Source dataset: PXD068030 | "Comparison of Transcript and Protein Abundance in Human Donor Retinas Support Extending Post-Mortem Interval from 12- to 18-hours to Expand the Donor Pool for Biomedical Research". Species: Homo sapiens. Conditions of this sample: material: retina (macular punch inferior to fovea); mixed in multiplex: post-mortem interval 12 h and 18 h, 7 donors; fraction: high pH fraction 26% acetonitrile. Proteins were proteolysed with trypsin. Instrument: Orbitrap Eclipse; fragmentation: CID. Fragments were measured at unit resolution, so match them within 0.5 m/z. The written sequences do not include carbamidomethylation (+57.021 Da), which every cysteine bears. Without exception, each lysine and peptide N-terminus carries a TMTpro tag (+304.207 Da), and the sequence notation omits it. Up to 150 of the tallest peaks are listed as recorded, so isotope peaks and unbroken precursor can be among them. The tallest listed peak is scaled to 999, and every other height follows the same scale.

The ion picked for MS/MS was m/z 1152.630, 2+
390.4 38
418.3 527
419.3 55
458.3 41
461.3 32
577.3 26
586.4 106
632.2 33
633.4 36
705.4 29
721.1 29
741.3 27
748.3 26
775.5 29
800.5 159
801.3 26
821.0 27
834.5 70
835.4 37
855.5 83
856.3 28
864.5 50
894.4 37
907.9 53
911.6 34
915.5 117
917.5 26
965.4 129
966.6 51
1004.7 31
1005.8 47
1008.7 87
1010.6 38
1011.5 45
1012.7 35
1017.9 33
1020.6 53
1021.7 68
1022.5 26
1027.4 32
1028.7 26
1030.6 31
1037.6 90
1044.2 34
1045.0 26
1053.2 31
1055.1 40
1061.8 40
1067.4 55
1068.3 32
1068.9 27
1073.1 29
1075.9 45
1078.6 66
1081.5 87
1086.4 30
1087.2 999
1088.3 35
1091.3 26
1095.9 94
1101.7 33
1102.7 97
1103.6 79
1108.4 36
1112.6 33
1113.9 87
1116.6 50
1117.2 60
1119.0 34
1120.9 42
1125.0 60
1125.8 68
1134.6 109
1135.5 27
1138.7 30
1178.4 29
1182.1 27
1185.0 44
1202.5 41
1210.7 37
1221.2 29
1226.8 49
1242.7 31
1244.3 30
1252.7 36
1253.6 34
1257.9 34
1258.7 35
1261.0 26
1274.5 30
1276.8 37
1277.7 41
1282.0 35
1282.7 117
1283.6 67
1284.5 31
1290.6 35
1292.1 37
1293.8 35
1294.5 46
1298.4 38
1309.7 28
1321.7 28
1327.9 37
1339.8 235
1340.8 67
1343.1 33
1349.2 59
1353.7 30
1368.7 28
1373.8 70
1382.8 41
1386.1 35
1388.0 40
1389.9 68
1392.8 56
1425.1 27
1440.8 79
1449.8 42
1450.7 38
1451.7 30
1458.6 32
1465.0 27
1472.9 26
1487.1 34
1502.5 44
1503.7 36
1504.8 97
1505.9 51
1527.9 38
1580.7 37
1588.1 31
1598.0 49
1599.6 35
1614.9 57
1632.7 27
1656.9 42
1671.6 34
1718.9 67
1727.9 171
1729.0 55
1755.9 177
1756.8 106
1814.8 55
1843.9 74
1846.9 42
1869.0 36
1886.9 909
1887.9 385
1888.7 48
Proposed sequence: IPADVDPLTITSSLSSDGVL (confidence 99%)
Molecular formula: C95[13C]7H171N21[15N]2O36; Matched intensity: 36%; Backbone bonds with an ion: 10 of 19; Protein match: Alpha-crystallin B chain (CRYAB, P02511); Taxon: Homo sapiens; Measured neutral mass: 2303.245 Da; Peptide ends: one end was not made by the enzyme
Ion assignments: 1886.9 y19; 418.3 b1; 1887.9 y19 iso1; 1339.8 b10; 1727.9 b14; 800.5 b5; 965.4 y10; 915.5 b6; 586.4 b3; 1504.8 y15; 1440.8 b11; 1718.9 y17; 1340.8 b10 iso1; 1078.6 y11; 1614.9 b13; 419.3 b1 iso1; 1729.0 b14 iso1; 966.6 y10 iso1; 1505.9 y15 iso1; 864.5 y9; 1226.8 b9; 1527.9 b12; 1869.0 y19-H2O; 801.3 b5 iso1; 577.3 y6